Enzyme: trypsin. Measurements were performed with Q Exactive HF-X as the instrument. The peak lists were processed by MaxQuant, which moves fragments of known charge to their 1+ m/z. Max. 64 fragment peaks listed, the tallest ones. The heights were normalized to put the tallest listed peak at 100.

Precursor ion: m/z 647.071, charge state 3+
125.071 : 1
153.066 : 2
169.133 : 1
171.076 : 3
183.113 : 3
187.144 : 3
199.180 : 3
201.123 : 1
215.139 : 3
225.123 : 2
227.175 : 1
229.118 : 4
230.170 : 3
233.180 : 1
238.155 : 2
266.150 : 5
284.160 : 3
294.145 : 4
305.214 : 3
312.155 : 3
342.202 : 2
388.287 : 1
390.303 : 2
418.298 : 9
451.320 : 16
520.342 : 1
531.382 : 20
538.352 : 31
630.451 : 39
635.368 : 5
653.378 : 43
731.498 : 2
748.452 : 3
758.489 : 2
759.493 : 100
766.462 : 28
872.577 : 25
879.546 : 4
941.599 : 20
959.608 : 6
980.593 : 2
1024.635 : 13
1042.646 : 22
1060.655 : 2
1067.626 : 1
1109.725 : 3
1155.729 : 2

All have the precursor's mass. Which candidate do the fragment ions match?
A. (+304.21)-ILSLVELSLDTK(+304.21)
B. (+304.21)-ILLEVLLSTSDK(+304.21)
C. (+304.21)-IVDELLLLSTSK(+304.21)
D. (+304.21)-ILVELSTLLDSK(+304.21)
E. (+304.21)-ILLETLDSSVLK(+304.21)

Which one? D, (+304.21)-ILVELSTLLDSK(+304.21). Matched b and y ion counts: 6 for A, 6 for B, 3 for C, 14 for D and 3 for E.

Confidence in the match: near certain
Fragment assignments: 451.320 y1; 538.352 y2; 653.378 y3; 766.462 y4; 879.546 y5; 980.593 y6; 1067.626 y7; 418.298 b1; 531.382 b2; 630.451 b3; 759.493 b4; 872.577 b5; 959.608 b6; 1060.655 b7; 520.342 y2-18; 635.368 y3-18; 748.452 y4-18; 941.599 b6-18; 1042.646 b7-18; 1155.729 b8-18; 390.303 a1; 731.498 a4; 183.113 internal LS-18; 187.144 internal TL-28; 199.180 internal LL-28; 201.123 internal LS; 215.139 internal TL; 227.175 internal LL; 229.118 internal VE; 342.202 internal LVE; 305.214 tag ion